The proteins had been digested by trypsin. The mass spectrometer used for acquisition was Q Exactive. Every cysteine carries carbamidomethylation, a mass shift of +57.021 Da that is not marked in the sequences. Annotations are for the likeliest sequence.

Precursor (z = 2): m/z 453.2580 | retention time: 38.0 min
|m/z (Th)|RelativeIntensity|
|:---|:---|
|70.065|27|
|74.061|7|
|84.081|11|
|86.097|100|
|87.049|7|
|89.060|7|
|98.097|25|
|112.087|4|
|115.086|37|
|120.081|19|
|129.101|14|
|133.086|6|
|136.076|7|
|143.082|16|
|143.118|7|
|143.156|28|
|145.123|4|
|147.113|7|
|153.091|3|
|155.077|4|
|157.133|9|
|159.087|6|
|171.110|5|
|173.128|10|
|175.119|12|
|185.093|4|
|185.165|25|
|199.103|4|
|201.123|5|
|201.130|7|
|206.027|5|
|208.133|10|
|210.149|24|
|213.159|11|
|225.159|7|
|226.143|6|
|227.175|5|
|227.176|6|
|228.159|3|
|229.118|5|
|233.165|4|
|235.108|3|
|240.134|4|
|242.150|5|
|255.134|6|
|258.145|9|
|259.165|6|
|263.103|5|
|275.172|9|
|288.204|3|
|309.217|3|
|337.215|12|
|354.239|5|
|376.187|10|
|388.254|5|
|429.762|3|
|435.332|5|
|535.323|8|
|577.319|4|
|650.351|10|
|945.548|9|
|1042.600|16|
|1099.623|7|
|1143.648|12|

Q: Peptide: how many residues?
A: Residues: 8.

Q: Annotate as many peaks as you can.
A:
147.11 → y1
275.17 → y2
388.25 → y3
535.32 → y4
650.35 → y5
143.08 → b2
129.10 → y1-H2O
258.15 → y2-NH3
115.09 → a2
376.19 → int(LDF)
84.08 → Imm-K-NH3
86.10 → Imm-L/I
120.08 → Imm-F

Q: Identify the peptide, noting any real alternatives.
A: AALDFLQK
Assignment confidence: near certain, 99%
Runners-up: n/a

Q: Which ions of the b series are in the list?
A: b2.

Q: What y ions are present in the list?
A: y1, y2, y3, y4 and y5.

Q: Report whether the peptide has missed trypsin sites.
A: No site was missed.

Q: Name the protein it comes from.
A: DRBM domain-containing protein (LOC112294718, A0A2K1J2H2, Physcomitrium patens), residues 63 to 70.